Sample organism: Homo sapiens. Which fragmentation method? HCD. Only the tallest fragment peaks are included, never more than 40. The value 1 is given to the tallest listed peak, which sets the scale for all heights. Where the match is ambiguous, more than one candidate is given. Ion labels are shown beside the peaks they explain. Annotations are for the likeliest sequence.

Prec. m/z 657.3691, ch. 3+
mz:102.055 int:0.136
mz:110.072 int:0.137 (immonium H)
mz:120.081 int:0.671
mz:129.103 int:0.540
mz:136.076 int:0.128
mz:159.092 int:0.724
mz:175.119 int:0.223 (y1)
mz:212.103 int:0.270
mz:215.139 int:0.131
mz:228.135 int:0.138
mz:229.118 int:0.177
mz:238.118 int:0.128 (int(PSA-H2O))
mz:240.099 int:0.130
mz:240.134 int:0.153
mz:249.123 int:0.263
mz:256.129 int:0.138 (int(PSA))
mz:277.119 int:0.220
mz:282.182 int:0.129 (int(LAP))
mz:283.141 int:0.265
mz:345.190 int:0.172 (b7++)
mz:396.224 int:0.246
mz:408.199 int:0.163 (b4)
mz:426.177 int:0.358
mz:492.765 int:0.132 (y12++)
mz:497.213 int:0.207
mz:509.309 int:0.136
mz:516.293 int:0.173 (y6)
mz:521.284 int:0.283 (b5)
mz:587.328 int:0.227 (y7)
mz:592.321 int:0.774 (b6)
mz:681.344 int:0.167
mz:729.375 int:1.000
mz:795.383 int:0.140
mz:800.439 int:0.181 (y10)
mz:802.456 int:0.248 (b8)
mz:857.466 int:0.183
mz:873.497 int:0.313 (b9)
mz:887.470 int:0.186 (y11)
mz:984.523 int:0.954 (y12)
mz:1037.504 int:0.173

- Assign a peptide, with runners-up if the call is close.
  * [+43.0058]-VHGALAPLAIPSAAAAAAAAGR (almost certain)

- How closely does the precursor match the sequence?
  Calculated m/z: 657.3692; error: -0.1 ppm.